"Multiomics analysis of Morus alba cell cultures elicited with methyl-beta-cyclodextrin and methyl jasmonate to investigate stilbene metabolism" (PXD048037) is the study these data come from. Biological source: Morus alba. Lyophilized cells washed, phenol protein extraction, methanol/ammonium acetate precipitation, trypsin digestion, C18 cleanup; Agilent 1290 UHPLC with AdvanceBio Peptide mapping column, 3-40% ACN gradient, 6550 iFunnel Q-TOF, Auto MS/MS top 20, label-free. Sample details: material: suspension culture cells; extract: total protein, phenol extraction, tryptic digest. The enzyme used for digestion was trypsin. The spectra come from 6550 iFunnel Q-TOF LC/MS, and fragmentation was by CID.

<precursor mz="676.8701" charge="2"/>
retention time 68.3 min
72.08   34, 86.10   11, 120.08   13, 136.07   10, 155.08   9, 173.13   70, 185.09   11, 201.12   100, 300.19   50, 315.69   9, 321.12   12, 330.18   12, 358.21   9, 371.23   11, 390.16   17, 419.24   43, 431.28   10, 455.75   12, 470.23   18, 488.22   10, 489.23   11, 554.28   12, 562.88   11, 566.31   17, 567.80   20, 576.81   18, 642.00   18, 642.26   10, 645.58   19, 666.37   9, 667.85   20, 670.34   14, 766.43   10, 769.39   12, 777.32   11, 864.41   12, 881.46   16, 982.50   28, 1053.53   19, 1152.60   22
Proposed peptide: TVVATDTVFPFR (prob. 90%)
Mods: none | Bond coverage: 7 of 11 | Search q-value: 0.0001 | Observed mass: 1351.726 Da
Peak annotations: 419.24 y3 +PFR, 566.31 y4 +F, 766.43 y6 +TV, 881.46 y7 +D, 982.50 y8 +T, 1053.53 y9 +A, 1152.60 y10 +V, 576.81 y10 2+, 201.12 b2 +TV, 300.19 b3 +V, 371.23 b4 +A, 567.80 y10-H2O 2+, 670.34 b7-H2O, 769.39 b8-H2O, 173.13 a2, 667.85 parent-H2O 2+, 72.08 imm V, 120.08 imm F